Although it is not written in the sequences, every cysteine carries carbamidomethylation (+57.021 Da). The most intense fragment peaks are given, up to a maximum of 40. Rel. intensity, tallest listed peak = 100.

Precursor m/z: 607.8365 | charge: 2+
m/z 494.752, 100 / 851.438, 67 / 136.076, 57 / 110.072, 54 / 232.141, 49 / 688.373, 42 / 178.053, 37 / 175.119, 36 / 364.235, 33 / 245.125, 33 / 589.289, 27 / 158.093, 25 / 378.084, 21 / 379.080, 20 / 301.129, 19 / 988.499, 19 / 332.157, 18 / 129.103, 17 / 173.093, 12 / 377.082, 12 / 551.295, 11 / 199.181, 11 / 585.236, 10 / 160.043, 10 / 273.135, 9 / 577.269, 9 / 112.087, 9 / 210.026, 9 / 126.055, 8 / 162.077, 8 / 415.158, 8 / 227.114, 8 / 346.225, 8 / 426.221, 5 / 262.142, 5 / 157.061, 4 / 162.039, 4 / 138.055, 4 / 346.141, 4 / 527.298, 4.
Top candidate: LIHYVNKDGR
Reliability: 99%
Modifications: none
Molecular formula: C54H87N17O15
Intensity explained: 66%
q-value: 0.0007
Order not shown by the fragments: V5-D8
Peaks accounted for: 175.119 = y1+, 232.141 = y2+, 688.373 = y6+, 851.438 = y7+, 426.221 = y7++, 988.499 = y8+, 494.752 = y8++, 551.295 = y9++, 364.235 = b3+, 527.298 = b4+, 158.093 = y1-NH3+, 346.225 = b3-H2O+, 199.181 = a2+, 273.135 = int(HY-CO), 301.129 = int(HY), 110.072 = immonium H, 112.087 = immonium R-NH3, 136.076 = immonium Y

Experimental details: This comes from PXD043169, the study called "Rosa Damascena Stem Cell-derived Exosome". Organism(s): Rosa x damascena. Conditions of this sample: material: stem cell-derived exosome; extract: SDS-PAGE in-gel tryptic digest. The proteins underwent trypsin digestion. The instrument was Q Exactive.